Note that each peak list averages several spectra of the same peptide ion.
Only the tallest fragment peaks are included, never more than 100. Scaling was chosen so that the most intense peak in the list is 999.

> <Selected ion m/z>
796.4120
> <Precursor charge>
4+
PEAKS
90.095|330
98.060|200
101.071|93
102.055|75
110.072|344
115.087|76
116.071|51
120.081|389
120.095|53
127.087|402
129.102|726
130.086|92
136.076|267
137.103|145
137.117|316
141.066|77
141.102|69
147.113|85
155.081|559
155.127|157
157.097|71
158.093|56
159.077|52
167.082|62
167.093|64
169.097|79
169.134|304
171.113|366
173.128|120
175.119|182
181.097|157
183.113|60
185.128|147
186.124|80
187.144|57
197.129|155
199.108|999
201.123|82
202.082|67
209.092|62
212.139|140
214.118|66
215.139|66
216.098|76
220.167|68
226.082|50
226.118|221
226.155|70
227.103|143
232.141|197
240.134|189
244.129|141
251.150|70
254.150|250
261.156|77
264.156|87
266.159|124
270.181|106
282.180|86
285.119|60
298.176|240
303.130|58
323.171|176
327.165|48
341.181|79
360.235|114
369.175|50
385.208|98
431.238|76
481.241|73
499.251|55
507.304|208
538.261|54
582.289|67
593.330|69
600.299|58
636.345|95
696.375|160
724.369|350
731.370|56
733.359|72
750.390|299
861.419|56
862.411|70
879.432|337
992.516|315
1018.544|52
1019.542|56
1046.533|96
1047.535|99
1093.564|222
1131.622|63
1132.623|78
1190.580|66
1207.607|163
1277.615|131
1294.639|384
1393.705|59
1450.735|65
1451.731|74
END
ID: AIVNM(ox)GSLFQQVAQKTGVSNTLENEFKGR 0.99
Molecular formula: C137H224N40O45S | Calculated mass: 3181.6190 Da | Matched intensity: 29% | Backbone bonds with an ion: 14 of 28 | Protein: Chaperone protein Skp (skp, P0AEU7) | Location: 25-53 | Order not fixed by the main ion series: A1-I2, V3-T16
Peak identities:
imm(Q) 101.071
imm(E) 102.055
imm(F) 120.081
y1-NH3 158.093
y1 175.119
b2 185.128
int(GVS-H2O) 226.118
y2 232.141
int(GVS) 244.129
int(SNT-H2O) 285.119
int(SNT) 303.130
y3 360.235
y4 507.304
y5 636.345
y6-NH3 733.359
y6 750.390
y7-H2O 861.419
y7-NH3 862.411
y7 879.432
y8 992.516
y9 1093.564
y10-NH3 1190.580
y10 1207.607
y11-NH3 1277.615
y11 1294.639
y12 1393.705
y13 1450.735
y13 isotope 1451.731

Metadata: The sample was taken from Escherichia coli. For these spectra the fragmentation method was HCD.